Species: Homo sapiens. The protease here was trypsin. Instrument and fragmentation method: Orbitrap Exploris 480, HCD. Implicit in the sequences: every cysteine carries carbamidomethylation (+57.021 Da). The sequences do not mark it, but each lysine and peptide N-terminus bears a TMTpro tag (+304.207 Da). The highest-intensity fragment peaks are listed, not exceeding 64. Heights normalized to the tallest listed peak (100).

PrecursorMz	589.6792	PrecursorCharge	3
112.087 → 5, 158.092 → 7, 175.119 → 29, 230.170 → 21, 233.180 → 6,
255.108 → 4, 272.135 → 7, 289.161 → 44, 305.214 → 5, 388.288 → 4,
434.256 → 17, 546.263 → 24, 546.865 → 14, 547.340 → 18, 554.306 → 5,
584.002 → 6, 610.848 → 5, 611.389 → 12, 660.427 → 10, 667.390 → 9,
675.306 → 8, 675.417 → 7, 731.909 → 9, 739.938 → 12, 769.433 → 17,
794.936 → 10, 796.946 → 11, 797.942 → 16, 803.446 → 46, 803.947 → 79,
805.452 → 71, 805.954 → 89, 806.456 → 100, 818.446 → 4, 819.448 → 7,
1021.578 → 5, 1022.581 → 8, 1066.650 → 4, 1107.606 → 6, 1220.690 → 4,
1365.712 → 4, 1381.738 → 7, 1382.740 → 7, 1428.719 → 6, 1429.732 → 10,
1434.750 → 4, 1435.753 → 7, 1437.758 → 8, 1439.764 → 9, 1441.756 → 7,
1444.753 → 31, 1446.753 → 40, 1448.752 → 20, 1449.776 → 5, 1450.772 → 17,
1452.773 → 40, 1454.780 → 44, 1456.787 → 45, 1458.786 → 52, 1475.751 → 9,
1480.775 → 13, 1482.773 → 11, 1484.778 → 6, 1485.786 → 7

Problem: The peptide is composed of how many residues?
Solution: It contains 9 residues.

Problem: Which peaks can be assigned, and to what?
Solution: 175.119 y1 +R, 289.161 y2 +N, 546.263 y4 +QE, 675.306 y5 +E, 1107.606 y6 +K, 554.306 y6(2+), 1220.690 y7 +L, 610.848 y7(2+), 667.390 y8(2+) +I, 434.256 b1 +E, 547.340 b2 +I, 660.427 b3 +L, 546.865 b4(2+) +K, 611.389 b5(2+) +E, 675.417 b6(2+) +Q, 739.938 b7(2+) +E, 158.092 y1-NH3, 272.135 y2-NH3, 584.002 precursor-NH3(3+), 819.448 KEQE internal, 112.087 Imm-R-NH3, 305.214 whole tag

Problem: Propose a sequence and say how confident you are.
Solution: EILKEQENR
Confidence: 99%

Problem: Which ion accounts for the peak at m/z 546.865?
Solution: m/z 546.865 is labelled b4(2+), which refers to the first 4 residues (EILK), charge 2+.

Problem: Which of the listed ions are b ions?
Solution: b1, b2, b3, b4, b5, b6 and b7.

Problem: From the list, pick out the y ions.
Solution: y1, y2, y4, y5, y6, y7 and y8.